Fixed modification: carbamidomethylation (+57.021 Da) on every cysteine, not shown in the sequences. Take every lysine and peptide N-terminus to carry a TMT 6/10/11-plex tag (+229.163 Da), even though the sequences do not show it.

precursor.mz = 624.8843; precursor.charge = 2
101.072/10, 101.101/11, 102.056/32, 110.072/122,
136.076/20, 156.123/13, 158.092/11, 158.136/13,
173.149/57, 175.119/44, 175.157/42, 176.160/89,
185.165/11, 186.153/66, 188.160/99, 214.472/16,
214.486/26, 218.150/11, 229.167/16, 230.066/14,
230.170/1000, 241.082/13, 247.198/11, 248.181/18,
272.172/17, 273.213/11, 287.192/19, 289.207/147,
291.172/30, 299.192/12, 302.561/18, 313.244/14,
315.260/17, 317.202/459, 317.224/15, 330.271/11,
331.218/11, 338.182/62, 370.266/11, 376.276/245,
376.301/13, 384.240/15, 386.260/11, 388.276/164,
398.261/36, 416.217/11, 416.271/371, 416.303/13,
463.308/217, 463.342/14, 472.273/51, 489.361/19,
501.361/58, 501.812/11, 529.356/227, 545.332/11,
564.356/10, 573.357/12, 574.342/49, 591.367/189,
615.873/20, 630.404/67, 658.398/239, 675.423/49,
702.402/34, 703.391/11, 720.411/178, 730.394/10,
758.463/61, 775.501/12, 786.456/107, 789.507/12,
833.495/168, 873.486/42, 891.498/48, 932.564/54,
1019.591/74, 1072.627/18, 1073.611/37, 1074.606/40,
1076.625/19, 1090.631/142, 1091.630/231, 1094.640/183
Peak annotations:
376.276	y1 +K
463.308	y2 +S
591.367	y3 +Q
720.411	y4 +E
833.495	y5 +L
932.564	y6 +V
317.202	b1 +S
416.271	b2 +V
529.356	b3 +L
658.398	b4 +E
786.456	b5 +Q
873.486	b6 +S
573.357	y3-H2O
574.342	y3-NH3
702.402	y4-H2O
398.261	b2-H2O
289.207	a1
388.276	a2
501.361	a3
630.404	a4
758.463	a5
615.873	precursor-H2O(2+)
101.072	Imm-Q
102.056	Imm-E
230.170	cleaved tag
Candidate: SVLEQSK (prob. 99%)
Calculated monoisotopic mass: 1247.7491 Da
Mass error: +4.0 ppm
Matched intensity: 67%
Cleavages seen: 6 of 6
Protein's organism: Mus musculus
Measured neutral mass: 1247.754 Da
Order not shown by the fragments: none

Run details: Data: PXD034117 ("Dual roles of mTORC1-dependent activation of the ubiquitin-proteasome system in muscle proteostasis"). Sample organism: Mus musculus. Sample details: material: skeletal muscle. Proteolytic enzyme: trypsin. The spectra were recorded on Q Exactive HF.